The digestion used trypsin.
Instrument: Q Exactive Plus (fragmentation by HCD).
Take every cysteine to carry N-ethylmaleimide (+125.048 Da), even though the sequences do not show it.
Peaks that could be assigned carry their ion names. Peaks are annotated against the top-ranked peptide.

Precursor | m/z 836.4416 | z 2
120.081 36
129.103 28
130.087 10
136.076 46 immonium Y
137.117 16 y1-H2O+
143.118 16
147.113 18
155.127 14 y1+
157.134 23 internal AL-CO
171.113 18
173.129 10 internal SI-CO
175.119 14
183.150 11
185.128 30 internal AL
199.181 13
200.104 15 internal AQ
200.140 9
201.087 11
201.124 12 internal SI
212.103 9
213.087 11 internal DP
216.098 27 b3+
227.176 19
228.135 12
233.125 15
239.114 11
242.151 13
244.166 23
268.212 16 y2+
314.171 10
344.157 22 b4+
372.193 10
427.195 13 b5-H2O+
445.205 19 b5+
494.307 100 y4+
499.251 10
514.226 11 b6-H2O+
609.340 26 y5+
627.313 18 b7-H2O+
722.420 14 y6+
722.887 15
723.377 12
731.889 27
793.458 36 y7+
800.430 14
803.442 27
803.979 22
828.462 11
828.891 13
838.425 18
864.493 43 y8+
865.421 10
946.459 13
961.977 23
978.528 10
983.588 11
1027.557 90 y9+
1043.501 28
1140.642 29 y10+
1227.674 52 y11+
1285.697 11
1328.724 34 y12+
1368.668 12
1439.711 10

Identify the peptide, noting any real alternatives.
SGAQTSIYAALDPELK(+8.01), probability 99%

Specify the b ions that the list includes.
b3, b4 and b5.

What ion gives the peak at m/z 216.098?
m/z 216.098 corresponds to b3+, i.e. the first 3 residues (SGA), charge 1+.